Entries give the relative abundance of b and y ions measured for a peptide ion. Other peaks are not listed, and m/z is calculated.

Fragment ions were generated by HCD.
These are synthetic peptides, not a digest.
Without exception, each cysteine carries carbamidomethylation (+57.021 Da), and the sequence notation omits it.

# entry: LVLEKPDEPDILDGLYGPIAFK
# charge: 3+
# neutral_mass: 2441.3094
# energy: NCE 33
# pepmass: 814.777
Mass & Abundance & ion \\
147.113 & 12 & y1 \\
183.113 & 1 & y3 2+ \\
213.160 & 58 & b2 \\
288.181 & 1 & y5 2+ \\
294.181 & 25 & y2 \\
326.244 & 12 & b3 \\
365.218 & 36 & y3 \\
398.224 & 1 & y7 2+ \\
455.286 & 16 & b4 \\
478.302 & 2 & y4 \\
568.795 & 11 & b10 2+ \\
575.355 & 35 & y5 \\
597.332 & 1 & y11 2+ \\
625.337 & 4 & b11 2+ \\
632.377 & 90 & y6 \\
681.879 & 1 & b12 2+ \\
739.393 & 2 & b13 2+ \\
759.914 & 1 & y14 2+ \\
767.904 & 3 & b14 2+ \\
795.440 & 100 & y7 \\
824.435 & 1 & y15 2+ \\
824.446 & 1 & b15 2+ \\
908.524 & 16 & y8 \\
930.475 & 2 & y17 2+ \\
965.545 & 44 & y9 \\
994.522 & 3 & y18 2+ \\
1021.556 & 2 & b9 \\
1080.572 & 62 & y10 \\
1115.586 & 3 & y20 2+ \\
1136.583 & 65 & b10 \\
1193.656 & 22 & y11 \\
1249.667 & 24 & b11 \\
1306.741 & 3 & y12 \\
1362.751 & 2 & b12 \\
1477.778 & 1 & b13 \\
1518.820 & 4 & y14 \\
1534.800 & 5 & b14 \\
1647.863 & 2 & y15 \\
1647.884 & 2 & b15 \\
1859.943 & 2 & y17 \\

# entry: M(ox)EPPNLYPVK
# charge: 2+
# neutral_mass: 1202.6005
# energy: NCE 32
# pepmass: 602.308
Mass & Abundance & ion \\
147.113 & 21 & y1 \\
246.181 & 4 & y2 \\
277.085 & 27 & b2 \\
343.234 & 27 & y3 \\
374.138 & 4 & b3 \\
415.742 & 9 & y7 2+ \\
464.269 & 80 & y8 2+ \\
506.297 & 12 & y4 \\
698.318 & 3 & b6 \\
733.424 & 7 & y6 \\
830.477 & 26 & y7 \\
927.530 & 100 & y8 \\

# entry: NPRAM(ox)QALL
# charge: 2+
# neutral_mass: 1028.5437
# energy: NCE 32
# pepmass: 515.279
Mass & Abundance & ion \\
132.102 & 24 & y1 \\
212.103 & 1 & b2 \\
245.186 & 21 & y2 \\
293.642 & 16 & b5 2+ \\
357.671 & 88 & b6 2+ \\
368.204 & 3 & b3 \\
393.190 & 47 & b7 2+ \\
439.241 & 5 & b4 \\
449.732 & 2 & b8 2+ \\
586.277 & 31 & b5 \\
714.335 & 51 & b6 \\
785.372 & 100 & b7 \\
818.455 & 1 & y7 \\
898.456 & 22 & b8 \\

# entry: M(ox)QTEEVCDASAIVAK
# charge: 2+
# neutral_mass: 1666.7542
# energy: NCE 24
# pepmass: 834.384
Mass & Abundance & ion \\
147.113 & 8 & y1 \\
218.150 & 32 & y2 \\
276.101 & 85 & b2 \\
317.218 & 40 & y3 \\
377.149 & 31 & b3 \\
430.302 & 14 & y4 \\
501.340 & 9 & y5 \\
506.192 & 23 & b4 \\
517.271 & 2 & y10 2+ \\
588.372 & 18 & y6 \\
635.234 & 33 & b5 \\
646.314 & 1 & y12 2+ \\
659.409 & 14 & y7 \\
696.837 & 4 & y13 2+ \\
734.303 & 27 & b6 \\
760.867 & 1 & y14 2+ \\
774.436 & 19 & y8 \\
894.333 & 4 & b7 \\
934.466 & 100 & y9 \\
1009.360 & 5 & b8 \\
1033.535 & 61 & y10 \\
1080.397 & 6 & b9 \\
1162.577 & 52 & y11 \\
1167.429 & 3 & b10 \\
1238.466 & 6 & b11 \\
1291.620 & 49 & y12 \\
1351.550 & 11 & b12 \\
1392.667 & 76 & y13 \\
1450.619 & 8 & b13 \\
1520.726 & 3 & y14 \\
1521.656 & 2 & b14 \\

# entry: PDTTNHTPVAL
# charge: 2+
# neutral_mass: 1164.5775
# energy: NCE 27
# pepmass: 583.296
Mass & Abundance & ion \\
132.102 & 21 & y1 \\
203.139 & 44 & y2 \\
213.087 & 20 & b2 \\
302.207 & 1 & y3 \\
314.135 & 7 & b3 \\
333.646 & 2 & b6 2+ \\
384.170 & 25 & b7 2+ \\
399.260 & 29 & y4 \\
415.182 & 3 & b4 \\
432.696 & 16 & b8 2+ \\
482.230 & 100 & b9 2+ \\
500.308 & 8 & y5 \\
517.749 & 73 & b10 2+ \\
529.225 & 2 & b5 \\
637.367 & 2 & y6 \\
666.284 & 13 & b6 \\
767.332 & 39 & b7 \\
852.457 & 3 & y8 \\
864.385 & 1 & b8 \\
953.505 & 11 & y9 \\
963.453 & 35 & b9 \\
1034.490 & 19 & b10 \\
1068.532 & 8 & y10 \\

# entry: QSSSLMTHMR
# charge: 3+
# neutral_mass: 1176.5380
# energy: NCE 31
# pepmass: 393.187
Mass & Abundance & ion \\
175.119 & 33 & y1 \\
216.098 & 3 & b2 \\
222.113 & 21 & y3 2+ \\
272.637 & 17 & y4 2+ \\
306.159 & 32 & y2 \\
338.157 & 23 & y5 2+ \\
394.699 & 19 & y6 2+ \\
438.215 & 19 & y7 2+ \\
443.218 & 54 & y3 \\
481.731 & 11 & y8 2+ \\
503.246 & 4 & b5 \\
525.247 & 2 & y9 2+ \\
544.266 & 100 & y4 \\
675.307 & 72 & y5 \\
788.391 & 14 & y6 \\
875.423 & 7 & y7 \\

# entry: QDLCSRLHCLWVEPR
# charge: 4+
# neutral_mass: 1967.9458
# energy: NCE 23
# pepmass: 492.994
Mass & Abundance & ion \\
136.589 & 3 & y2 2+ \\
175.119 & 7 & y1 \\
244.093 & 4 & b2 \\
250.645 & 11 & y4 2+ \\
272.172 & 100 & y2 \\
343.685 & 8 & y5 2+ \\
390.843 & 8 & b9 3+ \\
401.214 & 57 & y3 \\
428.538 & 15 & b10 3+ \\
480.242 & 6 & y7 2+ \\
490.564 & 15 & b11 3+ \\
500.283 & 97 & y4 \\
505.745 & 6 & b8 2+ \\
538.266 & 17 & y12 3+ \\
575.961 & 21 & y13 3+ \\
585.761 & 17 & b9 2+ \\
614.303 & 23 & y14 3+ \\
642.303 & 21 & b10 2+ \\
683.364 & 12 & y10 2+ \\
686.362 & 60 & y5 \\
735.342 & 12 & b11 2+ \\
799.446 & 7 & y6 \\

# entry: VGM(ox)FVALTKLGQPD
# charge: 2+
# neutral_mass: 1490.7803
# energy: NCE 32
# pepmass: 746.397
Mass & Abundance & ion \\
134.045 & 2 & y1 \\
157.097 & 4 & b2 \\
231.098 & 100 & y2 \\
304.133 & 47 & b3 \\
359.156 & 1 & y3 \\
416.178 & 1 & y4 \\
451.201 & 26 & b4 \\
482.270 & 1 & b9 2+ \\
550.269 & 9 & b5 \\
621.307 & 6 & b6 \\
657.357 & 12 & y6 \\
734.391 & 4 & b7 \\
758.404 & 17 & y7 \\
835.438 & 2 & b8 \\
871.488 & 14 & y8 \\
942.525 & 31 & y9 \\
963.533 & 1 & b9 \\
1041.594 & 9 & y10 \\
1076.617 & 3 & b10 \\
1133.639 & 2 & b11 \\
1188.662 & 6 & y11 \\
1261.697 & 5 & b12 \\

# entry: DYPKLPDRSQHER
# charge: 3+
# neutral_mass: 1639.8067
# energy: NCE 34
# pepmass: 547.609
Mass & Abundance & ion \\
175.119 & 28 & y1 \\
279.098 & 6 & b2 \\
304.162 & 2 & y2 \\
406.710 & 13 & y6 2+ \\
441.220 & 3 & y3 \\
464.223 & 3 & y7 2+ \\
512.750 & 61 & y8 2+ \\
569.292 & 70 & y9 2+ \\
617.329 & 3 & b5 \\
633.339 & 45 & y10 2+ \\
656.311 & 3 & y5 \\
681.865 & 100 & y11 2+ \\
812.412 & 2 & y6 \\

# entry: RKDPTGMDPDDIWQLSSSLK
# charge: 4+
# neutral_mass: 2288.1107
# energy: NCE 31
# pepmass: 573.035
Mass & Abundance & ion \\
147.113 & 11 & y1 \\
260.197 & 5 & y2 \\
261.150 & 1 & y5 2+ \\
285.203 & 2 & b2 \\
347.229 & 5 & y3 \\
381.721 & 1 & y7 2+ \\
393.700 & 2 & b7 2+ \\
400.230 & 10 & b3 \\
434.261 & 8 & y4 \\
451.213 & 18 & b8 2+ \\
474.761 & 4 & y8 2+ \\
499.740 & 2 & b9 2+ \\
509.901 & 3 & b13 3+ \\
521.293 & 36 & y5 \\
557.253 & 10 & b10 2+ \\
598.331 & 3 & b5 \\
614.767 & 100 & b11 2+ \\
634.377 & 45 & y6 \\
648.304 & 2 & b17 3+ \\
655.352 & 1 & b6 \\
671.309 & 42 & b12 2+ \\
762.436 & 29 & y7 \\
828.378 & 5 & b14 2+ \\
901.420 & 18 & b8 \\
948.515 & 16 & y8 \\
1113.499 & 1 & b10 \\
1228.526 & 6 & b11 \\
1341.610 & 2 & b12 \\

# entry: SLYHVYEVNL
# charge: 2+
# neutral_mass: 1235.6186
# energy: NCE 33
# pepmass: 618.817
Mass & Abundance & ion \\
132.102 & 23 & y1 \\
201.123 & 14 & b2 \\
246.145 & 36 & y2 \\
345.213 & 2 & y3 \\
364.187 & 2 & b3 \\
382.192 & 4 & b6 2+ \\
446.714 & 3 & b7 2+ \\
474.256 & 4 & y4 \\
496.248 & 1 & b8 2+ \\
501.246 & 81 & b4 \\
600.314 & 100 & b5 \\
736.388 & 1 & y6 \\
763.377 & 46 & b6 \\
892.420 & 99 & b7 \\
991.488 & 26 & b8 \\
1105.531 & 6 & b9 \\

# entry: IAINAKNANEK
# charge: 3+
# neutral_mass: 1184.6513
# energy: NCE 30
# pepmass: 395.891
Mass & Abundance & ion \\
147.113 & 30 & y1 \\
185.128 & 33 & b2 \\
387.709 & 21 & y7 2+ \\
444.730 & 58 & y8 2+ \\
501.272 & 48 & y9 2+ \\
536.791 & 100 & y10 2+ \\
575.278 & 30 & y5 \\
703.373 & 33 & y6 \\
774.410 & 37 & y7 \\
888.453 & 58 & y8 \\